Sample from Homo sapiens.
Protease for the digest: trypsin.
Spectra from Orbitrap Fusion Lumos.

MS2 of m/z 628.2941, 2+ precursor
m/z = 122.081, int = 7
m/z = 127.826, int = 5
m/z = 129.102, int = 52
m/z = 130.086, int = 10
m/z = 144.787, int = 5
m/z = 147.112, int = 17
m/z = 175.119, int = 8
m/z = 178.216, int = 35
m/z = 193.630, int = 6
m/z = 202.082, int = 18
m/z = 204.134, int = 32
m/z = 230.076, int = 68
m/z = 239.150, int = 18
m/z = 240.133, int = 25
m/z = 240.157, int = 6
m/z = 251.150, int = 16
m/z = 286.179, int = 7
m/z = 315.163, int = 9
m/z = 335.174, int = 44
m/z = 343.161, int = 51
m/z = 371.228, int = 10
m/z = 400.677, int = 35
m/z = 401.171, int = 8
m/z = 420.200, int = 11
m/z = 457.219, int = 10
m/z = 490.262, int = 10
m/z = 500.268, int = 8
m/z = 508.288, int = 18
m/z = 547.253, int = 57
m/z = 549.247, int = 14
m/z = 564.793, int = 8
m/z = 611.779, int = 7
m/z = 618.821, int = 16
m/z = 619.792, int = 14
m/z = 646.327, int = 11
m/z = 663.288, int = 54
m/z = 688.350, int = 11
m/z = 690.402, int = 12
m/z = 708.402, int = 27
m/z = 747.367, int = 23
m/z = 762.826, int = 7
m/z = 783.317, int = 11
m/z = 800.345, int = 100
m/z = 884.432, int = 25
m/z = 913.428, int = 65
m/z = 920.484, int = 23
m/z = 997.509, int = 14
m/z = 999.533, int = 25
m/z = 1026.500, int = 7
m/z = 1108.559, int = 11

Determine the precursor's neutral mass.
Neutral mass: 1254.574 Da; formula: (m/z − 1.00728) × 2.

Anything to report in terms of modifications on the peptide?
No modification to report.

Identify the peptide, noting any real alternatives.
#1 NDIIHNENMR (confidence 99%)

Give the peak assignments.
- y6, 800.345
- b2, 230.076
- y7, 913.428
- y5, 663.288
- b3, 343.161
- y6 2+, 400.677
- a2, 202.082
- IH internal, 251.150
- y4, 549.247
- y6-NH3, 783.317
- y3, 420.200
- y7 2+, 457.219
- a3, 315.163
- y1, 175.119
- y8, 1026.500

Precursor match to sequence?
Taking 628.2960 as the calculated m/z, the error equals -3.1 ppm.